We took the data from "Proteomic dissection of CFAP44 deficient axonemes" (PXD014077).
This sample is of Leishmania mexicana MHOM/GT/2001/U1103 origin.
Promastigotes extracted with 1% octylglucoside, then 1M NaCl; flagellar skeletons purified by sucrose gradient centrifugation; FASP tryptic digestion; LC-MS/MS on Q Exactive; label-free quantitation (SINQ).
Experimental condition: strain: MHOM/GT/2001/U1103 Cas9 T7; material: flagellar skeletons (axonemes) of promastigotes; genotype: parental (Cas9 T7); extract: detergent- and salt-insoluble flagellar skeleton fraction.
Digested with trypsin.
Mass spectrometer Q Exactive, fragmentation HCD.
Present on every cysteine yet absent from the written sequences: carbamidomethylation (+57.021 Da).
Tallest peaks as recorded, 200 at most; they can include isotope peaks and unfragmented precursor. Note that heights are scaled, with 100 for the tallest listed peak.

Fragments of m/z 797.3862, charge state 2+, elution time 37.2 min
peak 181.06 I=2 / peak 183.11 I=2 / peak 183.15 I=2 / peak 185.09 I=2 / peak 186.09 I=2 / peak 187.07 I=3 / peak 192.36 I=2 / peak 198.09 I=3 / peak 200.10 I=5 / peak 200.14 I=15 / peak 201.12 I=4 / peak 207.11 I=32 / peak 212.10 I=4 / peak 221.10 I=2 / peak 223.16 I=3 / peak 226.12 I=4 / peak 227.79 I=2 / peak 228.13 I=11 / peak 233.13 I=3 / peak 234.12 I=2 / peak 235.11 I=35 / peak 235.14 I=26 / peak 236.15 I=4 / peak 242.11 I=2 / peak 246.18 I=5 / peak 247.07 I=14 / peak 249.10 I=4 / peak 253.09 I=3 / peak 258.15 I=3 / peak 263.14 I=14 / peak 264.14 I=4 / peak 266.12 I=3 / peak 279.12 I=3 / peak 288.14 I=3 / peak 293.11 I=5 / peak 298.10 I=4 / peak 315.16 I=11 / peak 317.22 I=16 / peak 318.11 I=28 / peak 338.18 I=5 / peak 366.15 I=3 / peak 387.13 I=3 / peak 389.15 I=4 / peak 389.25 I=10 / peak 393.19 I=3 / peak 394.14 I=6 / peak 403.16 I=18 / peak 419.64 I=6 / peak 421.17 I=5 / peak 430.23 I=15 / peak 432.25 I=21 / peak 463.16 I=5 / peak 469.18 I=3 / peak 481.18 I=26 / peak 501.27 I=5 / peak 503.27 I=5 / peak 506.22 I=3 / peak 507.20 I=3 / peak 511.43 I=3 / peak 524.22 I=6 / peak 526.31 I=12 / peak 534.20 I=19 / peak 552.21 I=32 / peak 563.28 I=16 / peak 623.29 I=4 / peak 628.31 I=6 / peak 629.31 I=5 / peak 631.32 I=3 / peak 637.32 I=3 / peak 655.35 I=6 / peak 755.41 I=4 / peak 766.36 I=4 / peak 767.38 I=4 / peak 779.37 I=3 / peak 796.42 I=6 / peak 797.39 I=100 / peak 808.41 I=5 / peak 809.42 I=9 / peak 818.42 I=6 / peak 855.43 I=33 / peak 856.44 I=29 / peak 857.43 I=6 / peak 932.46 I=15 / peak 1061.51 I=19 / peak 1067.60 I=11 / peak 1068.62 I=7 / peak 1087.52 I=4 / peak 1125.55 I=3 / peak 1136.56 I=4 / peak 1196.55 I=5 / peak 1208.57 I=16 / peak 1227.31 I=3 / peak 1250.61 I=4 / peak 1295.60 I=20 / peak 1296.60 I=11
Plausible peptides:
1. VAQSFENYEHTLR - 90%
Mods: none
Chemical formula: C70H104N20O23
Mass error: -0.3 ppm
Matched intensity: 24%
Bonds covered: 8 of 12
Annotated peaks: y_3 = 389.25; y_4 = 526.31; y_5 = 655.35; y_6 = 818.42; y_7 = 932.46; y_8 = 1061.51; y_9 = 1208.57; y_10 = 1295.60; precursor++ = 797.39; y_10 isotope = 1296.60